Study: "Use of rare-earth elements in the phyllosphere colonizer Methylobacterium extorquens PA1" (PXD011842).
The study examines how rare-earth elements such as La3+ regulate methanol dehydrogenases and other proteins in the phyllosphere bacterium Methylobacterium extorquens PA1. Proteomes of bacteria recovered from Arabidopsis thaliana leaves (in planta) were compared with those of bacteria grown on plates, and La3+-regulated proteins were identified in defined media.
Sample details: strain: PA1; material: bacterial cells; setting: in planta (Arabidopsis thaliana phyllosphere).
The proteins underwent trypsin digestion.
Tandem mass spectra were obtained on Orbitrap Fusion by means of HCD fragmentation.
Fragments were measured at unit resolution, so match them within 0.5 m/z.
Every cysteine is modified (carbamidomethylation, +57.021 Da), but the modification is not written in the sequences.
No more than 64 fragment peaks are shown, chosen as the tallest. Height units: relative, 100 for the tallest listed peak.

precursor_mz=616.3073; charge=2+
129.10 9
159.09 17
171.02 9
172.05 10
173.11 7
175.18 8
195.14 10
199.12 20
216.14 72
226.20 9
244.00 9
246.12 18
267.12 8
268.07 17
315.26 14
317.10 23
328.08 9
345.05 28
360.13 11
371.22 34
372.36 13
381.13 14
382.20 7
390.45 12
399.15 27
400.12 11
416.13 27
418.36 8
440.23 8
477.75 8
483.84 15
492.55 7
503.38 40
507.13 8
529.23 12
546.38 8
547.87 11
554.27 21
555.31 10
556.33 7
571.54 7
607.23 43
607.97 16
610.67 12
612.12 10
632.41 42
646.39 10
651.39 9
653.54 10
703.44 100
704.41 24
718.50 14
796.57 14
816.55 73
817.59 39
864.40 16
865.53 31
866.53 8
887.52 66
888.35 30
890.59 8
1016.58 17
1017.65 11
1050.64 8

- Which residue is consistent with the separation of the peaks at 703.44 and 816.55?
  Gap 113.11: leucine or isoleucine (L/I), residue mass 113.08.

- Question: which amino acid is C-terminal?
  It is arginine (R).

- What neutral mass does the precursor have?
  That works out to 1230.600 Da: (m/z − 1.00728) × 2.

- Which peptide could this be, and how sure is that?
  {"TNEALAEWAAR": "confident"}

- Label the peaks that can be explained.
  159.09 imm W, 175.18 y1, 199.12 b2-NH3, 216.14 b2, 246.12 y2, 317.10 y3 or a3, 328.08 b3-NH3, 345.05 b3, 399.15 b4-NH3, 416.13 b4, 503.38 y4, 529.23 b5, 607.23 prec-H2O++, 632.41 y5, 703.44 y6, 704.41 y6 isotope, 816.55 y7, 817.59 y7 isotope, 887.52 y8, 888.35 y8 isotope, 1016.58 y9, 1017.65 y9 isotope

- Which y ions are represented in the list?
  y1, y2, y4, y5, y6, y7, y8 and y9.

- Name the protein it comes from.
  Uncharacterized protein (KEC54_02080, A0A2N9AZ30), residues 13 to 23 (other genes whose proteins hold it: 1).

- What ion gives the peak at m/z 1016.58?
  Ion y9 is the peak at m/z 1016.58: the last 9 residues (EALAEWAAR), charge 1+.

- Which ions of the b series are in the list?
  b2, b3, b4 and b5.